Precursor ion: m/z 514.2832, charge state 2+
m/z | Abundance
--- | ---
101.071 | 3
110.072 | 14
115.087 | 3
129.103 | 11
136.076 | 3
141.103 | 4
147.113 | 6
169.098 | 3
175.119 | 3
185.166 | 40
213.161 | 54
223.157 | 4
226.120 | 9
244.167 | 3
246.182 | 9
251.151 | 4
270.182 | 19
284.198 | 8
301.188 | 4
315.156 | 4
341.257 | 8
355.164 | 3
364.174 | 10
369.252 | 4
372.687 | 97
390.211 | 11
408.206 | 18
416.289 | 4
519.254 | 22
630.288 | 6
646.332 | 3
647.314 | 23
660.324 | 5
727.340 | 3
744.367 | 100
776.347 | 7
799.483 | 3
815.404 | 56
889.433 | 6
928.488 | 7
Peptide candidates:
1. VLAPQESAGR - confident, 99%
PTMs: none | Molecular formula: C43H74N14O15 | Precursor mass error: +5.9 ppm | Intensity explained: 80% | Cleavages seen: 7 of 9 | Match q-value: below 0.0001 | Neutral mass: 1026.552 Da
Marked peaks:
101.071  Imm-Q
141.103  internal-AP-CO
169.098  internal-AP
175.119  y1
185.166  a2
213.161  b2
226.120  internal-PQ
284.198  b3
315.156  y6-H2O 2+
355.164  internal-PQE
364.174  y7-NH3 2+
372.687  y7 2+
390.211  y4
408.206  y8 2+
519.254  y5
630.288  y6-NH3
647.314  y6
727.340  y7-NH3
744.367  y7
815.404  y8
928.488  y9

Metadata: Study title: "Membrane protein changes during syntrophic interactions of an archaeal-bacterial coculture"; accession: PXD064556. Species in the dataset: Nitratidesulfovibrio vulgaris str. Hildenborough and Methanococcus maripaludis S2. Experimental condition: material: whole cells; medium: CCMA medium, anaerobic, 37 °C; time: stationary phase. Digestion: trypsin. Instrument used: Orbitrap Exploris 480. Fragmentation used: HCD.